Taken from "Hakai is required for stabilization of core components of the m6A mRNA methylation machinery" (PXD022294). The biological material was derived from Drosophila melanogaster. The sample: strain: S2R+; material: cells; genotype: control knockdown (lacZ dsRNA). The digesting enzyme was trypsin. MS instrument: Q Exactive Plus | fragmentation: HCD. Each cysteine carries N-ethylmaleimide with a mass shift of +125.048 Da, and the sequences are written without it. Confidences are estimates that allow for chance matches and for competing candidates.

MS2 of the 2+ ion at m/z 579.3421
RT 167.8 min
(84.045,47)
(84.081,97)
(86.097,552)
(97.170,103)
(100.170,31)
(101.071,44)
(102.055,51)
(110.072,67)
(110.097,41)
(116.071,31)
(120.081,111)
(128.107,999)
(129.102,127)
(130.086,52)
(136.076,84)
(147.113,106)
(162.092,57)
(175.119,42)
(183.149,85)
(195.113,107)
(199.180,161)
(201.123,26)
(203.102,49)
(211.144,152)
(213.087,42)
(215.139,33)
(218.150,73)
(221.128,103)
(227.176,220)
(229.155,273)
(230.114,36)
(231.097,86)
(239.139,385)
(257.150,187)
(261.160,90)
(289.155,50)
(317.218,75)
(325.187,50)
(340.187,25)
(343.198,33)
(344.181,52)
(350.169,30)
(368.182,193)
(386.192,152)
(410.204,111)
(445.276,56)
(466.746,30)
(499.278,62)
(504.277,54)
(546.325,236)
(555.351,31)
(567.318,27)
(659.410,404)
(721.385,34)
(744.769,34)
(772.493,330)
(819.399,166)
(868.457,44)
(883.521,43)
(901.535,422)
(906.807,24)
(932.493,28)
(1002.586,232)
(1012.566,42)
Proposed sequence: (+42.01)-LTEILTQVAK (85%); alternatively something else (15%)
Chemical formula: C52H92N12O17
Calculated mass: 1156.6703 Da
Precursor error: -0.6 ppm
Taxon: Drosophila melanogaster
Neutral mass: 1156.670 Da
Order taken from the database: none
Peak labels:
(84.045,47) = E-H2O immonium
(84.081,97) = K-NH3 immonium
(86.097,552) = L/I immonium
(97.170,103) = ?
(100.170,31) = ?
(101.071,44) = Q immonium
(102.055,51) = E immonium
(110.072,67) = ?
(110.097,41) = ?
(116.071,31) = ?
(120.081,111) = ?
(128.107,999) = a1
(129.102,127) = y1-H2O
(130.086,52) = y1-NH3
(136.076,84) = ?
(147.113,106) = y1
(162.092,57) = ?
(175.119,42) = ?
(183.149,85) = ?
(195.113,107) = ?
(199.180,161) = IL-CO internal
(201.123,26) = y2-NH3
(203.102,49) = TE-CO internal
(211.144,152) = ?
(213.087,42) = TE-H2O internal
(215.139,33) = LT internal
(218.150,73) = y2
(221.128,103) = ?
(227.176,220) = IL internal
(229.155,273) = a2
(230.114,36) = TQ internal
(231.097,86) = TE internal
(239.139,385) = b2-H2O
(257.150,187) = b2
(261.160,90) = ?
(289.155,50) = ?
(317.218,75) = y3
(325.187,50) = LTQ-H2O internal
(340.187,25) = ?
(343.198,33) = LTQ internal
(344.181,52) = TEI internal
(350.169,30) = ?
(368.182,193) = b3-H2O
(386.192,152) = b3
(410.204,111) = ?
(445.276,56) = y4
(466.746,30) = ?
(499.278,62) = b4
(504.277,54) = ?
(546.325,236) = y5
(555.351,31) = ?
(567.318,27) = ?
(659.410,404) = y6
(721.385,34) = ?
(744.769,34) = ?
(772.493,330) = y7
(819.399,166) = ?
(868.457,44) = ?
(883.521,43) = y8-H2O
(901.535,422) = y8
(906.807,24) = ?
(932.493,28) = ?
(1002.586,232) = y9
(1012.566,42) = ?